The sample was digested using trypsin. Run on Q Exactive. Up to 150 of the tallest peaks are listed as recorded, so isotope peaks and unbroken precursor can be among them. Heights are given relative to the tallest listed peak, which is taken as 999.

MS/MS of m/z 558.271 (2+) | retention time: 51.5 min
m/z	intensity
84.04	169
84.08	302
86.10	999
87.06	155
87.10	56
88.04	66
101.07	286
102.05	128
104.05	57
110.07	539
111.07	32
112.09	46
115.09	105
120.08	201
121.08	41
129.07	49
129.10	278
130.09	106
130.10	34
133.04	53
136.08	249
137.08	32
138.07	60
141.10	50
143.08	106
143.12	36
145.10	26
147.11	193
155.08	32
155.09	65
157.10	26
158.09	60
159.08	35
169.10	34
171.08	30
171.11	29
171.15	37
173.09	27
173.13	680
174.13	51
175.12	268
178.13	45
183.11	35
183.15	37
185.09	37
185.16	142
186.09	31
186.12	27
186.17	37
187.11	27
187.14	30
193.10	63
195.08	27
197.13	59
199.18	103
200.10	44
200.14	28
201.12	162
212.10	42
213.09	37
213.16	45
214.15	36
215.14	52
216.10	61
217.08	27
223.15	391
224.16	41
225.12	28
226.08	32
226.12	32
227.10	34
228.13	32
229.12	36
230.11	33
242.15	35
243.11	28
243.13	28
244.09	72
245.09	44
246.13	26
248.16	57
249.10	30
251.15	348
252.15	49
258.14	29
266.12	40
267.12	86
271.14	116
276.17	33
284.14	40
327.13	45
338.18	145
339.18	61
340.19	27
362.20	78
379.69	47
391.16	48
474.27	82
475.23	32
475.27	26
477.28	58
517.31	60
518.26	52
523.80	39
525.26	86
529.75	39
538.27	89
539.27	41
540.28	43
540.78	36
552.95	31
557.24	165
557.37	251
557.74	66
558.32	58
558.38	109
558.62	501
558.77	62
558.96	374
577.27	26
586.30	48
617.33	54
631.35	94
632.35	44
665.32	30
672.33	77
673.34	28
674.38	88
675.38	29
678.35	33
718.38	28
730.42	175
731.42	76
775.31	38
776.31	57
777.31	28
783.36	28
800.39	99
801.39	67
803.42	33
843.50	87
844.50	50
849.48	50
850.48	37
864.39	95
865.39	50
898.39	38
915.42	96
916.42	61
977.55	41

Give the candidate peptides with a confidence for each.
1. SLNEFYNTK [99%]

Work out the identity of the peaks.
y1 147.11
y2 248.16
y3 362.20
y4 525.26
y5 672.33
y7 915.42
b2 201.12
y1-H2O 129.10
y1-NH3 130.09
y6-H2O 783.36
y7-NH3 898.39
b2-H2O 183.11
a2 173.13
int NEF 391.16
imm(E-H2O) 84.04
imm(K-NH3) 84.08
imm(L/I) 86.10
imm(N) 87.06
imm(E) 102.05
imm(F) 120.08
imm(Y) 136.08
imm(L/I) isotope 87.10
imm(F) isotope 121.08
imm(Y) isotope 137.08
a2 isotope 174.13
y5 isotope 673.34
y7 isotope 916.42

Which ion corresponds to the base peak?
m/z: 86.10 | Ion: imm(L/I) | Description: the immonium ion of leucine or isoleucine

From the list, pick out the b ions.
b2.

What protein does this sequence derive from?
RNA helicase (DHX58, A0A671XPU7), residues 338 to 346.

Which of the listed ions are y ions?
y1, y2, y3, y4, y5 and y7.